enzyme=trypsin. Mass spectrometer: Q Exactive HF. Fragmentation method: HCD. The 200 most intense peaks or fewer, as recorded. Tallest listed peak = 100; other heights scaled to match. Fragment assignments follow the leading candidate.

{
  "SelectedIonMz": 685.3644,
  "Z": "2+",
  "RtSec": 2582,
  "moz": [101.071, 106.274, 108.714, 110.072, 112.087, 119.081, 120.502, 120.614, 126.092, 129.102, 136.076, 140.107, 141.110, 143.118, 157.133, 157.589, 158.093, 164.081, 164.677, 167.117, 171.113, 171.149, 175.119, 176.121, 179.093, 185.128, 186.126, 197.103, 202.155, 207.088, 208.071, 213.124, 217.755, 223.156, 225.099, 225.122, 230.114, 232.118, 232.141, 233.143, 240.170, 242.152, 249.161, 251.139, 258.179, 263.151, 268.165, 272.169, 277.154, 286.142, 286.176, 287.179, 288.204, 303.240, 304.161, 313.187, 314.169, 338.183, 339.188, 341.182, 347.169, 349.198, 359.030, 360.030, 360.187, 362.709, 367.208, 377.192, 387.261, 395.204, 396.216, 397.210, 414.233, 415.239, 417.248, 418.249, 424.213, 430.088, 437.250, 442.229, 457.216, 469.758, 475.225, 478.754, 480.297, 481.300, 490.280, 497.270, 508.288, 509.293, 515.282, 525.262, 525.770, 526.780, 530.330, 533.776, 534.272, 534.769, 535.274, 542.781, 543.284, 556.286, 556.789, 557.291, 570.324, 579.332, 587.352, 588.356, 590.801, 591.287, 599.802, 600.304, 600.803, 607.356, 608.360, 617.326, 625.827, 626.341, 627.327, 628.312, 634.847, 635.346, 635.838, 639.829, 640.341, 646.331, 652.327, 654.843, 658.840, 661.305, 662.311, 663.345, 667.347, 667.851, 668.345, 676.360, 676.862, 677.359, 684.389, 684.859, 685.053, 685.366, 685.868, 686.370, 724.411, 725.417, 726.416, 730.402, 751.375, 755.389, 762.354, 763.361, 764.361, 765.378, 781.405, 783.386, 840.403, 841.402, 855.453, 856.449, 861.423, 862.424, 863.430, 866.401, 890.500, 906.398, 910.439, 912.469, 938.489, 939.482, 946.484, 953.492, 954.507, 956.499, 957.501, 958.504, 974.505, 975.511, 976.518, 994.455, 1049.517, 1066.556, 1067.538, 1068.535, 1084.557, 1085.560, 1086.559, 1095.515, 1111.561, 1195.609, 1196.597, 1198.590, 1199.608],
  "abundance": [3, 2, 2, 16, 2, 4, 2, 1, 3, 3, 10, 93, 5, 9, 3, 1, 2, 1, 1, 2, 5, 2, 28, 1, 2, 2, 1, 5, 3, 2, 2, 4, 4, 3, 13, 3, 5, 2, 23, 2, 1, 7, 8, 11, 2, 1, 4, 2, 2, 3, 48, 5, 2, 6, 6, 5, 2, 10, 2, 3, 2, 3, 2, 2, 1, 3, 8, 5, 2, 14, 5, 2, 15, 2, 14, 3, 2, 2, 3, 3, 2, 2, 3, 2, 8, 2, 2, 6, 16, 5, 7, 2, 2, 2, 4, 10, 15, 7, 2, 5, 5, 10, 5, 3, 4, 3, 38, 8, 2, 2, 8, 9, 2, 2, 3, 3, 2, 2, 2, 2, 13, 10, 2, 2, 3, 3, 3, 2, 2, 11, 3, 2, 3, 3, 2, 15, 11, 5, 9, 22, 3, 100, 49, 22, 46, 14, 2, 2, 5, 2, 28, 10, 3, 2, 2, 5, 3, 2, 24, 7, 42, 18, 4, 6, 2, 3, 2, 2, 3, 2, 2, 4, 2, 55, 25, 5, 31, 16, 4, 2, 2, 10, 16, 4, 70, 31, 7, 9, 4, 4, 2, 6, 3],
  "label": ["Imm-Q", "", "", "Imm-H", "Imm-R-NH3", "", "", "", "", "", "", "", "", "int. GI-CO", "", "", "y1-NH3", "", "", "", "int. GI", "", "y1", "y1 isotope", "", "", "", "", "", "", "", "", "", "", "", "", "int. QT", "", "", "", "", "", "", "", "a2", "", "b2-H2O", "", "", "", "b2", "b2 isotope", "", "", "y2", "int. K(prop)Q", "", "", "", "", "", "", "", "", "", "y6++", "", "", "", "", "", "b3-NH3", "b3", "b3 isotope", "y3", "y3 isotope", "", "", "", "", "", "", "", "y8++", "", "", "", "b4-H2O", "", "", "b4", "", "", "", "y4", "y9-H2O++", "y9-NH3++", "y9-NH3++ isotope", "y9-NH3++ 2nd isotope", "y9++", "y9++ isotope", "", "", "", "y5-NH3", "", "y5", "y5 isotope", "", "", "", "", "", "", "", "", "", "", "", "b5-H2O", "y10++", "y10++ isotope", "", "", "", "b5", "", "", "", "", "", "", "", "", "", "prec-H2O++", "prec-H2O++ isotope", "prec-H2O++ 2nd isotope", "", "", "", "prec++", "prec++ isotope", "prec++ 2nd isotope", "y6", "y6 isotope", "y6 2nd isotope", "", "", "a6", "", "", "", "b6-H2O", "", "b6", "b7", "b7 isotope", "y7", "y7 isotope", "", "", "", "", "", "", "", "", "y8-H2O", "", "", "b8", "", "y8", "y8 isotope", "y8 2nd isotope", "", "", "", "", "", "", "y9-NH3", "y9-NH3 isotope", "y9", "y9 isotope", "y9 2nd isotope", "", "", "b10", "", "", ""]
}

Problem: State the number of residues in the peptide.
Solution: Number of residues: 11.

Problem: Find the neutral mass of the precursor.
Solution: With 1.00728 as the proton mass, (m/z − 1.00728) × 2 = 1368.714 Da.

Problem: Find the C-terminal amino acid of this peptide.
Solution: R, that is, arginine.

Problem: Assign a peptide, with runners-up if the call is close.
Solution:
  TK(prop)QTMHGILER (probable)

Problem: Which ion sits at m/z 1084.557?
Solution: That's y9 at m/z 1084.557, in other words the last 9 residues (QTMHGILER), charge 1+.